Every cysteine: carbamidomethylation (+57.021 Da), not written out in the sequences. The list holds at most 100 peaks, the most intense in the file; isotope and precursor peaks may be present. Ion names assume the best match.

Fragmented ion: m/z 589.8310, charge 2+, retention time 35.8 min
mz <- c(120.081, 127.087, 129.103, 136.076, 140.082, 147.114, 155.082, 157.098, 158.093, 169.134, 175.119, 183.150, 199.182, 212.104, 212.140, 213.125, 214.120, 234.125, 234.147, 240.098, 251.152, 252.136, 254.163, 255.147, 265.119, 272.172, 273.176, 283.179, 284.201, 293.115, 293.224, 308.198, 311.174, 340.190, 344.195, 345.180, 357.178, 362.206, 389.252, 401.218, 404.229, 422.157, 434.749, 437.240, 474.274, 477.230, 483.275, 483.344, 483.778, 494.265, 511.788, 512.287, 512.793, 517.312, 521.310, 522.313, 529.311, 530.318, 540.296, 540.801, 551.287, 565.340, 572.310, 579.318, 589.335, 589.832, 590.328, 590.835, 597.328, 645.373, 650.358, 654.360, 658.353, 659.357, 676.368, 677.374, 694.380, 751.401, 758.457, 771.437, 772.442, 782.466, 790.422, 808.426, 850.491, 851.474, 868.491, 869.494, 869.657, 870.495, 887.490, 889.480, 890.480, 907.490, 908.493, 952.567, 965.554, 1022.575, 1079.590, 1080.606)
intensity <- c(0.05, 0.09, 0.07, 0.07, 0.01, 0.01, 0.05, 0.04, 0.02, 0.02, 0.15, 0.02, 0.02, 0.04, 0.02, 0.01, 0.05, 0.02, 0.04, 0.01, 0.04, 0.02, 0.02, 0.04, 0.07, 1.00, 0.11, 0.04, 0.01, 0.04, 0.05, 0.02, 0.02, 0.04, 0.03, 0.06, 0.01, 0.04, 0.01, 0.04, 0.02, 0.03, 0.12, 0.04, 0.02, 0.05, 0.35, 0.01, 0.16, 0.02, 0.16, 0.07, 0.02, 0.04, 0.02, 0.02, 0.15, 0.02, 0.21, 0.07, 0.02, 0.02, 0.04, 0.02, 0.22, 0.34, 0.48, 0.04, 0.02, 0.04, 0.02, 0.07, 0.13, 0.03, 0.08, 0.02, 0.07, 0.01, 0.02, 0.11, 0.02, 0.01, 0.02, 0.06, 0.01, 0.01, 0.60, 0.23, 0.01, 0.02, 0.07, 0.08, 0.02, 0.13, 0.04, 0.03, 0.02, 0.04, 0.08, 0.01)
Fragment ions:
127.087: GP-CO internal
129.103: a2
155.082: GP internal
157.098: b2
158.093: y1-NH3
175.119: y1
212.104: GGP internal
214.120: b3
252.136: GPP internal
254.163: y2-H2O
255.147: y2-NH3
272.172: y2
273.176: y2 isotope
283.179: a4
308.198: PPL internal
311.174: b4
340.190: PLE internal
401.218: y3
434.749: y7 2+
437.240: PPLE internal
474.274: y8-H2O 2+
483.275: y8 2+
483.778: y8 2+ isotope
494.265: b10-NH3 2+
511.788: y9 2+
512.287: y9 2+ isotope
512.793: y9 2+ 2nd isotope
521.310: b6
529.311: y4
530.318: y4 isotope
540.296: y10 2+
540.801: y10 2+ isotope
565.340: PPLEK internal
589.832: prec 2+
597.328: PLEKE internal
650.358: b7
658.353: y5
659.357: y5 isotope
694.380: PPLEKE internal
771.437: y6
772.442: y6 isotope
850.491: y7-H2O
851.474: y7-NH3
868.491: y7
869.494: y7 isotope
870.495: y7 2nd isotope
889.480: b9-H2O
890.480: b9-H2O isotope
907.490: b9
908.493: b9 isotope
965.554: y8
1022.575: y9
1079.590: y10
Possible peptides:
1. VGGPPLEKEPR: secure, 99%
Molecular formula: C52H87N15O16; Precursor error: +1.6 ppm; Intensity explained: 72%; Protein match: DNA polymerase subunit gamma-1 (POLG, P54098); Observed mass: 1177.647 Da

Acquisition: The sample was sourced from Homo sapiens. Tandem mass spectra were obtained by HCD.